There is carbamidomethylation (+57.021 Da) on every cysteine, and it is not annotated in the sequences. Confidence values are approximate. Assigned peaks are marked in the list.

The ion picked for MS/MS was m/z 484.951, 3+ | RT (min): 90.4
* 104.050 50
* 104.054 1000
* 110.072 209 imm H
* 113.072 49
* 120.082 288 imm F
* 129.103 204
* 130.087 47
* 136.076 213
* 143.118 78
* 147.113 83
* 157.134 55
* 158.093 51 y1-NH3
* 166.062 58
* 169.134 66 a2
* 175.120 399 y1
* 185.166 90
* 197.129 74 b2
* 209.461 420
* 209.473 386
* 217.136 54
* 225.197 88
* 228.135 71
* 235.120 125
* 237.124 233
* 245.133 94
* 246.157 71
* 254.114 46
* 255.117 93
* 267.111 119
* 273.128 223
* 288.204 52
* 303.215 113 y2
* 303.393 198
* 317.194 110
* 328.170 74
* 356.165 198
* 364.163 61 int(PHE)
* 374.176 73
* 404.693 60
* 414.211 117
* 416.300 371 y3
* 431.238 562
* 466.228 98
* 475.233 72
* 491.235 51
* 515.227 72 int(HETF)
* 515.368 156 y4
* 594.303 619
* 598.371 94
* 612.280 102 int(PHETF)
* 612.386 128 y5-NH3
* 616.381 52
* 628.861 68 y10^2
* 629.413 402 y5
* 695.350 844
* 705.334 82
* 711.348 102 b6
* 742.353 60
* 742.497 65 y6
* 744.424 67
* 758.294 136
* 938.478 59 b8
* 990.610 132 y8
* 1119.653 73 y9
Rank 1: VPHETFINVLKR (secure, 99%)
Modifications: none; Elemental formula: C67H109N19O17; Share of listed intensity explained: 28%; Bonds covered: 9 of 11; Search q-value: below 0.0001; Order not shown by the fragments: V1-P2, T5-F6

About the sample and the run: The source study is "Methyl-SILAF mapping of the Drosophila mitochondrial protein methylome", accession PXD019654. Biological source: Drosophila melanogaster. The study maps mitochondrial protein methylation in Drosophila larvae using stable isotope labelling of amino acids in flies (methyl-SILAF) on holidic food. These runs appear to test whether folate species contribute methyl groups to proteins: larvae were fed heavy-labelled serine and total lysates were compared with a background run. The sample was digested using trypsin. Which fragmentation method? HCD.